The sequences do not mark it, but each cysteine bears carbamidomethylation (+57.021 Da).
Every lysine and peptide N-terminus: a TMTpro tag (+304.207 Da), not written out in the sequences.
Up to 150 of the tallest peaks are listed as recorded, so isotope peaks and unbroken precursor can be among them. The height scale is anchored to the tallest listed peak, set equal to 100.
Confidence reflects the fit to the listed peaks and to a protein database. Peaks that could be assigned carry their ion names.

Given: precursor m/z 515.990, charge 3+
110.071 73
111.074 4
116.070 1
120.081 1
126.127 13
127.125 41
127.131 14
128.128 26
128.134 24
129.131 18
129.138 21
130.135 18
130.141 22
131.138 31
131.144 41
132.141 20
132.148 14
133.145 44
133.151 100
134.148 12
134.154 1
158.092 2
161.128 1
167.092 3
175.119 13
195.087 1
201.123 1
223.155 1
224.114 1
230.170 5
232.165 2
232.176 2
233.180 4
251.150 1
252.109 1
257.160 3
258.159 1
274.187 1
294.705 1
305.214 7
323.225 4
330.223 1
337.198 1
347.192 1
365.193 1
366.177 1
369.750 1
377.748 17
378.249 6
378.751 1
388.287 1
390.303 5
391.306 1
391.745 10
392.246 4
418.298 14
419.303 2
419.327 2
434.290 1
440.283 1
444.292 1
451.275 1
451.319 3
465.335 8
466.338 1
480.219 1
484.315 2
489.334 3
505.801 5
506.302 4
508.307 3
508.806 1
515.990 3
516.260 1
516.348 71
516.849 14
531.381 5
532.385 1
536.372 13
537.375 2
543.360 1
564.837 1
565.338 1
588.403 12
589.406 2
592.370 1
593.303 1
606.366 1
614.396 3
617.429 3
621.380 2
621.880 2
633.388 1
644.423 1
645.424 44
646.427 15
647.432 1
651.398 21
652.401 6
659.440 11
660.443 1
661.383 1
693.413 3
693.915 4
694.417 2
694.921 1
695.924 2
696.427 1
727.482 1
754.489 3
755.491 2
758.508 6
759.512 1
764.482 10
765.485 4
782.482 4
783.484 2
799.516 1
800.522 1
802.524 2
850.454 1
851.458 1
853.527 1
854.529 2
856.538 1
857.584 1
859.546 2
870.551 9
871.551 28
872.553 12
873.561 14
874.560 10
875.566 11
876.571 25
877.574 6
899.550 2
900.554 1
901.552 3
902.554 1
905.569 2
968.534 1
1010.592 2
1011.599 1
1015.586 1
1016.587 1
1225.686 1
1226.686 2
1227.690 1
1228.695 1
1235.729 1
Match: unassigned
Observed mass: 1544.948 Da

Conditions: Material from Homo sapiens was analysed. The proteins underwent trypsin digestion. MS instrument: Orbitrap Exploris 480 | fragmentation: HCD.